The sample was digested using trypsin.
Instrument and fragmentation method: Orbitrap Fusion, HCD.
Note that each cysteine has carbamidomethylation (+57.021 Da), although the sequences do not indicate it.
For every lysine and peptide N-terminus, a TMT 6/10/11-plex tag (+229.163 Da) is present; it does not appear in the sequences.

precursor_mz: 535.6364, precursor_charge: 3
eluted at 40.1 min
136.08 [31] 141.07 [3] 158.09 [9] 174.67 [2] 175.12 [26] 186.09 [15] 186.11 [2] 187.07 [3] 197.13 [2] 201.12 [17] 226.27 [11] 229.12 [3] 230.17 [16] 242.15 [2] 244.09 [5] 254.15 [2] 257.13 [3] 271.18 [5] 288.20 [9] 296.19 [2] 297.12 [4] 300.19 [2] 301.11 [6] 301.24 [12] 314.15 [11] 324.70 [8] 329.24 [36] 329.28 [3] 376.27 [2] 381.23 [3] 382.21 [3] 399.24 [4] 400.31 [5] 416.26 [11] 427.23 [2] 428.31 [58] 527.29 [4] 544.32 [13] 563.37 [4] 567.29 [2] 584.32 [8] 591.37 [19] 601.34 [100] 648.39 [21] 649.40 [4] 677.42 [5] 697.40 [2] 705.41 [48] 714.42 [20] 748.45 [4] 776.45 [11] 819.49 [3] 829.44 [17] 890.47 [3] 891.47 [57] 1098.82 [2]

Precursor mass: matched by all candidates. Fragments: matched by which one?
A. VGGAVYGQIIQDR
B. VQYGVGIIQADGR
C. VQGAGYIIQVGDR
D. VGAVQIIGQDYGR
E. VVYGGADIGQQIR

VVYGGADIGQQIR (E). Compare the matched b and y ions: 4 for A, 4 for B, 2 for C, 2 for D and 14 for E.

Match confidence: secure
Matched peaks: y5 (601.34), b2 (428.31), b7 (891.47), b5 (705.41), b1 (329.24), imm(Y) (136.08), y1 (175.12), b4 (648.39), y6 (714.42), b3 (591.37), int. DI-CO (201.12), y7 (829.44), whole tag (230.17), int. GQ (186.09), y4 (544.32), a1 (301.24), b6 (776.45), y3 (416.26), int. GQQ (314.15), y2 (288.20), y1-NH3 (158.09), y5-NH3 (584.32), int. GGAD (301.11), y2-NH3 (271.18), a2 (400.31), a5 (677.42), int. GAD (244.09), a6 (748.45), a3 (563.37), y4-NH3 (527.29), y3-NH3 (399.24), int. DI (229.12), int. AD (187.07), int. QQ (257.13), int. IGQQ (427.23), y6-NH3 (697.40), int. QI (242.15)